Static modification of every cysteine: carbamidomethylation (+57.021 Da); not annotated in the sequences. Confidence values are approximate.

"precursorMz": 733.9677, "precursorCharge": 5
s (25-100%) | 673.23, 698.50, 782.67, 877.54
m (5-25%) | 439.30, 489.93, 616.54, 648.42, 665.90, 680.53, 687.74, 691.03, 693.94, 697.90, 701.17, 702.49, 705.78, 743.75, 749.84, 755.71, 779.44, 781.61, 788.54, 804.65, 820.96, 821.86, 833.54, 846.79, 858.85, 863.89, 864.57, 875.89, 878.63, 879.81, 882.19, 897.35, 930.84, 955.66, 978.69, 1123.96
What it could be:
#1 HSSLNAAHNTVTFAAGLHECGSVVQVTPDTLIYR	90%
Modifications: only the fixed ones
Molecular formula: C159H249N47O51S
Precursor mass error: -1.0 ppm
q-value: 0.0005
Protein: Zona pellucida sperm-binding protein 3 (ZP3, P79762)
Protein positions: 92-125
Measured neutral mass: 3664.802 Da
Residues whose order the peaks leave open: H1-S22, V23-V26, P28-R34
Peak assignments: 877.54 y7, 878.63 y7 isotope, 978.69 y8, 439.30 y7^2, 489.93 y8^2, 702.49 y12^2

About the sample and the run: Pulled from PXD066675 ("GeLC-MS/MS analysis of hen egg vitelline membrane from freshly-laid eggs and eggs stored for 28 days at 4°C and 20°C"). organism=Gallus gallus. enzyme=trypsin. Instrument for these spectra: LTQ Orbitrap Velos. MS2 resolution: low (0.5 m/z tolerance).